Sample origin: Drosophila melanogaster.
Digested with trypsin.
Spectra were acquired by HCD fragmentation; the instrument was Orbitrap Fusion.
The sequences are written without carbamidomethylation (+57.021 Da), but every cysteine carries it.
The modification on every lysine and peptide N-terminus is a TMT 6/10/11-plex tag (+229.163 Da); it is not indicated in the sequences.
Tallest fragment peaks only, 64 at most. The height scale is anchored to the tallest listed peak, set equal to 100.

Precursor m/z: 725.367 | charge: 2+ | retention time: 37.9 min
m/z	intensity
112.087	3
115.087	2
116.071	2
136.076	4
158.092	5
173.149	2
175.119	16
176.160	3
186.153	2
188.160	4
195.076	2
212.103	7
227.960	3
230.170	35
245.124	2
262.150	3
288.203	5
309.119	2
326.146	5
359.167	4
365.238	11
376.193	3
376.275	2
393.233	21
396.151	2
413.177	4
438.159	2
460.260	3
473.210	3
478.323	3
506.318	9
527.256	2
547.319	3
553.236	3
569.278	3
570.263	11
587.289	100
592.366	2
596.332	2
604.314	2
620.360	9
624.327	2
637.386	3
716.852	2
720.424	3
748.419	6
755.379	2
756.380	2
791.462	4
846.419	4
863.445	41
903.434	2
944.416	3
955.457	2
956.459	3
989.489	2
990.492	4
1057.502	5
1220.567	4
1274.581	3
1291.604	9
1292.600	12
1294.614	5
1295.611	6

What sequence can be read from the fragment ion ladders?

The 2+ precursor ion, m/z 725.367, has neutral mass 1448.719 Da.

The y ions, taken from the C-terminus, build up from water plus a proton (19.018):
y1 175.119: +156.101 = R
y2 262.150: +87.031 = S
y3 376.193: +114.043 = N
y5 587.289: +211.096 = tentatively N + P, order unknown
y? 944.416: +357.127 = an unassigned stretch
y? 1057.502: +113.086 = L/I
Mass difference, last y ion to MH+: 392.22 = Y with the terminal +229.16

b series, read from the N-terminus, starting from a proton (1.007):
b1 393.233: +392.226 = Y with the terminal +229.16
b2 506.318: +113.085 = L/I
b3 620.360: +114.042 = N
b4 748.419: +128.059 = Q
b5 863.445: +115.026 = D

That gives YLNQD(211.096 Da)NSR; these steps do not settle the rest. L = Leu or Ile.

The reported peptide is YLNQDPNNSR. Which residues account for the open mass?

PN weighs 211.096, for the gap of 211.096.
Total: 1448.721 Da calculated, 1448.719 Da from the precursor.

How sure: firm
Marked peaks: 175.119 [y1 +R], 262.150 [y2 +S], 376.193 [y3 +N], 587.289 [y5 +PN], 944.416 [y8 +NQD], 1057.502 [y9 +L], 393.233 [b1 +Y], 506.318 [b2 +L], 620.360 [b3 +N], 748.419 [b4 +Q], 863.445 [b5 +D], 158.092 [y1-NH3], 245.124 [y2-NH3], 359.167 [y3-NH3], 473.210 [y4-NH3], 569.278 [y5-H2O], 570.263 [y5-NH3], 846.419 [b5-NH3], 365.238 [a1], 478.323 [a2], 592.366 [a3], 720.424 [a4], 716.852 [prec-NH3++], 212.103 [internal PN], 326.146 [internal PNN], 413.177 [internal PNNS], 112.087 [imm. R-NH3], 136.076 [imm. Y], 230.170 [intact tag]